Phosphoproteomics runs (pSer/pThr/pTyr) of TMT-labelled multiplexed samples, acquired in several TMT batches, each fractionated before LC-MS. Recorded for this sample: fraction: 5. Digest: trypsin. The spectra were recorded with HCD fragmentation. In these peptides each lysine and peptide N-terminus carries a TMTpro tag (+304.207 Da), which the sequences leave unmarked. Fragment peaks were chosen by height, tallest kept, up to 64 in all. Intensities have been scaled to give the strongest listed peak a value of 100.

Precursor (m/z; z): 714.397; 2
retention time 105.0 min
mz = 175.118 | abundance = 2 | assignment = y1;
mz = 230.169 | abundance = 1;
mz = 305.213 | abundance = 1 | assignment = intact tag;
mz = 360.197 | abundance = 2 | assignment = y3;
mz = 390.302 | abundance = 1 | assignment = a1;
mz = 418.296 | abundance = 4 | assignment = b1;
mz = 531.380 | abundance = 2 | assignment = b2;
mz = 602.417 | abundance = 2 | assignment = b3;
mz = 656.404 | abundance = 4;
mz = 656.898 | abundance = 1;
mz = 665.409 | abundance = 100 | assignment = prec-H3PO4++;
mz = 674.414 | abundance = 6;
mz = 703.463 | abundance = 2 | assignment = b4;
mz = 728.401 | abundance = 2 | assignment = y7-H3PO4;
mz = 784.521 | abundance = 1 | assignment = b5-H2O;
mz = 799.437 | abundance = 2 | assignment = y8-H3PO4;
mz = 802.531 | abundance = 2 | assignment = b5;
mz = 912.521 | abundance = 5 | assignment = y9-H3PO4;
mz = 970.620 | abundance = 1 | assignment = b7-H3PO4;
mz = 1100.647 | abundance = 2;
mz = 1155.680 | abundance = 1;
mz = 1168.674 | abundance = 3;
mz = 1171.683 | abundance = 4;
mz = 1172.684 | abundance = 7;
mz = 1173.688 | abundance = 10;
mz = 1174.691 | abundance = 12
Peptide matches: {"LLATVVS[Phospho]GQR": "confident, 99%"}
Mods: phosphorylation on S7
Share of listed intensity explained: 72%
Bond coverage: 7 of 9
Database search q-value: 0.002
Precursor neutral mass: 1426.779 Da